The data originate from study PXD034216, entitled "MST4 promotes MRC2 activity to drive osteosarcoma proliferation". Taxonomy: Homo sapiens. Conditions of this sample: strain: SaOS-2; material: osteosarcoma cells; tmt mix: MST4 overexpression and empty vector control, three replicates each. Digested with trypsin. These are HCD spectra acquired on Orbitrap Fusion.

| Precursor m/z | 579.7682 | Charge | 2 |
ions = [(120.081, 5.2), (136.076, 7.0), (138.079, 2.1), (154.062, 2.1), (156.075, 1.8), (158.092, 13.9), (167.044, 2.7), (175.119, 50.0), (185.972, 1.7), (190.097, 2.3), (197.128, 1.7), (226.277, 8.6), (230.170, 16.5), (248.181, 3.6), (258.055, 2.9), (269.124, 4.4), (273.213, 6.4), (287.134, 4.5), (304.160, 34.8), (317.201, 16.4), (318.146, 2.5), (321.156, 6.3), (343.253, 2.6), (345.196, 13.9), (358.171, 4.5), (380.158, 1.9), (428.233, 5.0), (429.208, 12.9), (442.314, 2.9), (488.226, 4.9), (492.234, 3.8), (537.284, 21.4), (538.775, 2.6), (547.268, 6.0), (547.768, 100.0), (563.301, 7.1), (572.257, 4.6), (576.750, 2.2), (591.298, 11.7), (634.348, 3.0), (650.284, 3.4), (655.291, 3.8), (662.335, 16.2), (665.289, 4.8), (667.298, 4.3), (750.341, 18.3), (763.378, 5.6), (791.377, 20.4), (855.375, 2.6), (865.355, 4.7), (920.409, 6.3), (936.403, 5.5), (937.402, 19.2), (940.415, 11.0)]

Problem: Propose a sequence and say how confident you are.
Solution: {"(+229.16)-DM(+15.99)YAEER": "98%"}

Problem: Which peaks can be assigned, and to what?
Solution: 175.119 y1+ | 304.160 y2+ | 667.298 y5+ | 345.196 b1+ | 492.234 b2+ | 655.291 b3+ | 855.375 b5+ | 158.092 y1-NH3+ | 287.134 y2-NH3+ | 650.284 y5-NH3+ | 750.341 y6-CH4SO+ | 428.233 b2-CH4SO+ | 591.298 b3-CH4SO+ | 662.335 b4-CH4SO+ | 791.377 b5-CH4SO+ | 317.201 a1+ | 547.768 prec-CH4SO++ | 136.076 imm. Y | 230.170 cleaved tag

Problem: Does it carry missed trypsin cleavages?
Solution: None were missed.

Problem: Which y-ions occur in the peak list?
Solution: y1, y2 and y5.